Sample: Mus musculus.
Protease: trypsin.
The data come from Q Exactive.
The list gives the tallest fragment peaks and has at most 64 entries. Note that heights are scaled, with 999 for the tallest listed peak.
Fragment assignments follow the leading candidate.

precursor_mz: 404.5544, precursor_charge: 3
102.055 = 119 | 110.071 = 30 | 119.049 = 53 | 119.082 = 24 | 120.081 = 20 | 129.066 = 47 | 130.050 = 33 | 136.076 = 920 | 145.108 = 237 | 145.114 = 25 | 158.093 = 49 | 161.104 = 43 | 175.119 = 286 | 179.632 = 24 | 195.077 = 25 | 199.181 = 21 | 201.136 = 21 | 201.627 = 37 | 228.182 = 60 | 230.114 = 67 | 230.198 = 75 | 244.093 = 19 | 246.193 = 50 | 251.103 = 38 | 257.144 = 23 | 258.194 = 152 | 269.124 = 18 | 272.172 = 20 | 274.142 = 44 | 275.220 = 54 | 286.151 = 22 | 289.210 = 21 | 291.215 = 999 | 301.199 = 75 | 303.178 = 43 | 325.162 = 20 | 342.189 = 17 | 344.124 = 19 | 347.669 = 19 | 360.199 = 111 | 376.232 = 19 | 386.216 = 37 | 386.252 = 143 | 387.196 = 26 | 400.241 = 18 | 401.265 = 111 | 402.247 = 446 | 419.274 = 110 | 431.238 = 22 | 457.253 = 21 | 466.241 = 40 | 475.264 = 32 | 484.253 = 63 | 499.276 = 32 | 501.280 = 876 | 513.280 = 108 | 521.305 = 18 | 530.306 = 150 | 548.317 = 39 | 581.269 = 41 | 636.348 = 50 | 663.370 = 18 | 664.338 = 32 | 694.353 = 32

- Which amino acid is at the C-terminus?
  K, lysine.

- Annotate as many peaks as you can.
  102.055	imm(E)
136.076	imm(Y)
145.108	intact tag
201.627	y2-NH3++
230.198	a1+
244.093	int(QD)
258.194	b1+
291.215	y1+
386.252	b2+
401.265	y2-H2O+
402.247	y2-NH3+
419.274	y2+
484.253	b3-NH3+
501.280	b3+
530.306	y3-H2O+
548.317	y3+
636.348	a4+
664.338	b4+
694.353	y4-NH3+

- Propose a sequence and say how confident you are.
  [iTRAQ4plex]-LQDYEQK[iTRAQ4plex]
Posterior probability: 98%

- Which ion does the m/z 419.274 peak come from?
  The identity of the m/z 419.274 peak is y2+: the last 2 residues (QK), charge 1+.

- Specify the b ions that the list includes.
  b1, b2, b3 and b4.

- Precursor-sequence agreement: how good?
  The error is -2.0 ppm relative to the theoretical m/z of 404.5552.